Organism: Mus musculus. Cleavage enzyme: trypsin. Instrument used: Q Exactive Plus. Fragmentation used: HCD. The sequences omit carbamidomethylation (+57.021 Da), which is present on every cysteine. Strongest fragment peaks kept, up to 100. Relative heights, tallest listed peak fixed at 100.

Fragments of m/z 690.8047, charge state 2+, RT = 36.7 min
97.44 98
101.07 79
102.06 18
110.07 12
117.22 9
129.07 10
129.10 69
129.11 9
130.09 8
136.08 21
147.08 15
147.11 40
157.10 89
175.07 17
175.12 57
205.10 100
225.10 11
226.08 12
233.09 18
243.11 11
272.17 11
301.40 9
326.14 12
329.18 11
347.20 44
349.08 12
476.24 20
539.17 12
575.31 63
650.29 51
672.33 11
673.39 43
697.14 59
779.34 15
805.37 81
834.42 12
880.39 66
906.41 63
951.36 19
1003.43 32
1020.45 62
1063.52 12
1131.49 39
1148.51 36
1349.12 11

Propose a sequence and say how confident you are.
{"TMQNTN[+0.9840]DVETAR": "strong, 95%"}

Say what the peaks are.
205.10 a2, 805.37 y7, 101.07 immonium Q, 906.41 y8, 575.31 y5, 1020.45 y9, 175.12 y1, 347.20 y3, 1131.49 y10-17, 1148.51 y10, 1003.43 y9-17, 476.24 y4, 102.06 immonium E, 233.09 b2, 672.33 y6-18, 243.11 int QN, 129.11 immonium R

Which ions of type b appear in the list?
b2.

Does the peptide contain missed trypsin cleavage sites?
Missed cleavages: none.

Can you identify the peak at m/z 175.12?
The signal at m/z 175.12 is annotated y1: the last residue (R), charge 1+.